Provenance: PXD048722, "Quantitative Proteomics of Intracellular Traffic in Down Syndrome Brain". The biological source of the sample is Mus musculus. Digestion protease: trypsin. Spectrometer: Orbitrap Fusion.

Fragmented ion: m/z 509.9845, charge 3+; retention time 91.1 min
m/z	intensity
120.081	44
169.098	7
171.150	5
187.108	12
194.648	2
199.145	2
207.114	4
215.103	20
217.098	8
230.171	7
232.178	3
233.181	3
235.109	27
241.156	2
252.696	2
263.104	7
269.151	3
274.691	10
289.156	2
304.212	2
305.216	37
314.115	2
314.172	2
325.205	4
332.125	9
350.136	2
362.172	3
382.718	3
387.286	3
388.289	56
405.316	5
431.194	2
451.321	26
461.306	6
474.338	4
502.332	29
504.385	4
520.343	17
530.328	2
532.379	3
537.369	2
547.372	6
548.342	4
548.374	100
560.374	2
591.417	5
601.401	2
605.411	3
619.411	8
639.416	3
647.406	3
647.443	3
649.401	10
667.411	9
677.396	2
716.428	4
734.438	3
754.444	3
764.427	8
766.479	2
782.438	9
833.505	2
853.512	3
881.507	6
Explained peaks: 451.321 y1 | 548.374 y2 | 274.691 y2++ | 647.443 y3 | 215.103 b2 | 362.172 b3 | 881.507 b5 | 431.194 b4-H2O | 187.108 a2 | 853.512 a5 | 332.125 int. DFS-H2O | 350.136 int. DFS | 601.401 int. SK(+304.21)V-H2O | 619.411 int. SK(+304.21)V | 649.401 int. FSK(+304.21)-H2O | 667.411 int. FSK(+304.21) | 766.479 int. FSK(+304.21)V | 782.438 int. DFSK(+304.21) | 120.081 immonium F | 305.216 whole tag
Assignment: VDFSK(+304.21)VPK(+304.21)
Conf.: 95%
Precursor mass error: -0.1 ppm | Order not fixed by the main ion series: V1-D2, S4-K5